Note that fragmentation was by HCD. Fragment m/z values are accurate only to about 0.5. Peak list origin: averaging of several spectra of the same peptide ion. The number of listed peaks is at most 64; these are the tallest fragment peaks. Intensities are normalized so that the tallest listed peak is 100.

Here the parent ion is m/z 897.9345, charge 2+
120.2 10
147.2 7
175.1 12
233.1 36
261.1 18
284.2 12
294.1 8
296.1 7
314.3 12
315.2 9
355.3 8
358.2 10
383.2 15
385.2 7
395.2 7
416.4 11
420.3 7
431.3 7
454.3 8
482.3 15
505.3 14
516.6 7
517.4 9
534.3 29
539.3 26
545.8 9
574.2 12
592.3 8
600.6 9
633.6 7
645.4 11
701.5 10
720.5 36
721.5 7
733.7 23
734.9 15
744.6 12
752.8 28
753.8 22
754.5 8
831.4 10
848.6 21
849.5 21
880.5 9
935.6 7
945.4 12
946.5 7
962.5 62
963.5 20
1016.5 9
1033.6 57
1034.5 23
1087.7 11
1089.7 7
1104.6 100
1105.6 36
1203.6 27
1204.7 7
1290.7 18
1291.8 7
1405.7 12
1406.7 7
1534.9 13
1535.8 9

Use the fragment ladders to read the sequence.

The precursor ion (m/z 897.9345, charge 2+) has a neutral mass of 1793.854 Da.

y ions in order from the C-terminus, measured from water plus a proton (19.018):
y1 175.1: +156.1 = R
y? 420.3: +245.2 = a gap (could be M + N, in either order)
y? 534.3: +114.0 = N
y? 633.6: +99.3 = V
y? 720.5: +86.9 = S
y? 848.6: +128.1 = K/Q
y? 962.5: +113.9 = N
y? 1033.6: +71.1 = A
y? 1104.6: +71.0 = A
y? 1203.6: +99.0 = V
y? 1290.7: +87.1 = S
y? 1405.7: +115.0 = D
y? 1534.9: +129.2 = E
Subtracting the last y ion from MH+: 260.0 = a gap (could be E + M, or F + L/I, or L/I + M(+15.99), or P + Y, in either order)

With a proton (1.007) as the starting point, the b ladder from the N-terminus reads:
b2 261.1: +260.1 = a gap (could be E + M, or F + L/I, or L/I + M(+15.99), or P + Y, in either order)
b4 505.3: +244.2 = a gap (could be D + E, or F + P, or L/I + M, or M(+15.99) + P, in either order)
b5 592.3: +87.0 = S

Result: {260.1}EDSVAAN(K/Q)SVN{245.2}R, incomplete where a mass is shown.

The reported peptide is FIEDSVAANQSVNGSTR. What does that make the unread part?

FI accounts for the 260.1 gap (calc. 260.152).
GST accounts for the 245.2 gap (calc. 245.101).
The whole peptide comes to 1793.854 Da, against 1793.854 measured.

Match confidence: 99%
Annotation:
  175.1 y1
  233.1 a2
  261.1 b2
  420.3 y4
  505.3 b4
  517.4 y10(2+)
  534.3 y5
  574.2 b5-H2O
  592.3 b5
  633.6 y6
  720.5 y7
  721.5 y7 iso1
  831.4 y8-NH3
  848.6 y8
  945.4 y9-NH3
  946.5 y9-NH3 iso1
  962.5 y9
  963.5 y9 iso1
  1016.5 y10-NH3
  1033.6 y10
  1034.5 y10 iso1
  1104.6 y11
  1105.6 y11 iso1
  1203.6 y12
  1204.7 y12 iso1
  1290.7 y13
  1291.8 y13 iso1
  1405.7 y14
  1406.7 y14 iso1
  1534.9 y15
  1535.8 y15 iso1